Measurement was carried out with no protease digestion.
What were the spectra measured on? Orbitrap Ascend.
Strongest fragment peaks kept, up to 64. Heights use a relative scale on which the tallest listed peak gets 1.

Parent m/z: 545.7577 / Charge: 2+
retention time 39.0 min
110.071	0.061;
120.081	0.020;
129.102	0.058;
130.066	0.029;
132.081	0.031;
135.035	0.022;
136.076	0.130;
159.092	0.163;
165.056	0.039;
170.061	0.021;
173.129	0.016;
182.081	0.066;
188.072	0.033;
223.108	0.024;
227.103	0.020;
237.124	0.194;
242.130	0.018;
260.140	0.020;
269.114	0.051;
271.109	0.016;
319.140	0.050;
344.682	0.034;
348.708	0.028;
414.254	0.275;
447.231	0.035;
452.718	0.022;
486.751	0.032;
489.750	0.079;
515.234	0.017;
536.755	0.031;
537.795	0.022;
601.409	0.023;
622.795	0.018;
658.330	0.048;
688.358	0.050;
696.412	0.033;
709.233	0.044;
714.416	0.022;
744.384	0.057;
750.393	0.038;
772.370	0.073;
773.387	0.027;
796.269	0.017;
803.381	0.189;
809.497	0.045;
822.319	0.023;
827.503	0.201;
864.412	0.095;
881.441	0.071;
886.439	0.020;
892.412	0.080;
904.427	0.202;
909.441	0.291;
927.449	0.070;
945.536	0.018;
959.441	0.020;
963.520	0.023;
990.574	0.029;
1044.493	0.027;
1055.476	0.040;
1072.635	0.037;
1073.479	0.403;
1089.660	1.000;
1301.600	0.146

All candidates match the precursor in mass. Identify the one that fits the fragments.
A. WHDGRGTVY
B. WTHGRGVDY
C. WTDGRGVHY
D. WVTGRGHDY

Best fit: C
Compare the matched b and y ions: 4 for A, 5 for B, 9 for C and 4 for D.

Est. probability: 99%
Fragment ions:
  909.441 b8+
  904.427 y8+
  803.381 y7+
  159.092 imm(W)
  136.076 imm(Y)
  892.412 b8-NH3+
  772.370 b7+
  881.441 a8+
  182.081 y1+
  110.071 imm(H)
  744.384 a7+
  688.358 y6+
  319.140 y2+
  344.682 y6++
  536.755 precursor-H2O++
  452.718 y8++
  260.140 a2+